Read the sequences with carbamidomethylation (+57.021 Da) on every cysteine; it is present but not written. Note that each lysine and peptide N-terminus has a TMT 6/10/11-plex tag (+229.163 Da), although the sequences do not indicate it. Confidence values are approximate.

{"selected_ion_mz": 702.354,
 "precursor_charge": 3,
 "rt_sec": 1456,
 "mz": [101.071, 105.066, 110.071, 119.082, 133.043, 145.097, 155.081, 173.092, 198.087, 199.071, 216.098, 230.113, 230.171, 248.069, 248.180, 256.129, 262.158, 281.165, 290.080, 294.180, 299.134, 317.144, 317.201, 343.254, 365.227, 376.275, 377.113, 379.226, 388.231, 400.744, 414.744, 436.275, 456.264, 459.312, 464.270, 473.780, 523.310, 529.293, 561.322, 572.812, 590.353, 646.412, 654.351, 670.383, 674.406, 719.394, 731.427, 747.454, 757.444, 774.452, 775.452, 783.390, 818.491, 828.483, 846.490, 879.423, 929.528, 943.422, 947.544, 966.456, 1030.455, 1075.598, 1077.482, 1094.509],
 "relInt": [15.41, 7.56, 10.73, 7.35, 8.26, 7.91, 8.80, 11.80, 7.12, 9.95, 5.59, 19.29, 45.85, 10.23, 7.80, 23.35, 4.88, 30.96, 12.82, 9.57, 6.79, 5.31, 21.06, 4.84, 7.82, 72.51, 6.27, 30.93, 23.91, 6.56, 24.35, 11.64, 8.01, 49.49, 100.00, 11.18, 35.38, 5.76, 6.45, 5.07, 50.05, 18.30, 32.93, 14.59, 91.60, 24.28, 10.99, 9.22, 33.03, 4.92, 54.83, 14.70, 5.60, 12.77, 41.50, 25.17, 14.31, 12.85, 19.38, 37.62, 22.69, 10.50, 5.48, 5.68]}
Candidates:
1. SFPLTATQSCEMM(ox)K | confident, 99%
PTMs: oxidation on M13
Theoretical neutral mass: 2104.0409 Da
Explained intensity: 79%
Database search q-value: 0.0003
Observed mass: 2104.040 Da
Order taken from the database: none
What each peak is:
376.275 y1
523.310 y2
262.158 y2++
654.351 y3
783.390 y4
943.422 y5
1030.455 y6
317.201 b1
464.270 b2
561.322 b3
674.406 b4
775.452 b5
846.490 b6
947.544 b7
1075.598 b8
459.312 y2-CH4SO
590.353 y3-CH4SO
719.394 y4-CH4SO
879.423 y5-CH4SO
966.456 y6-CH4SO
1094.509 y7-CH4SO
757.444 b5-H2O
828.483 b6-H2O
929.528 b7-H2O
436.275 a2
646.412 a4
747.454 a5
818.491 a6
145.097 internal TA-CO
155.081 internal TA-H2O
173.092 internal TA
198.087 internal QS-H2O
216.098 internal QS
230.113 internal TQ
248.069 internal SC
290.080 internal CE
299.134 internal TQS-H2O
317.144 internal TQS
377.113 internal SCE
101.071 imm Q
133.043 imm C(cam)
230.171 tag ion

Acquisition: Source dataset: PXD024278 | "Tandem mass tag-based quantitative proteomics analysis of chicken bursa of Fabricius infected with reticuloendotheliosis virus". Taxon: Gallus gallus. Sample conditions: strain: specific-pathogen-free chicken; material: bursa of Fabricius; fraction: 5. The digesting enzyme was trypsin. Recorded with HCD fragmentation (instrument: Q Exactive Plus).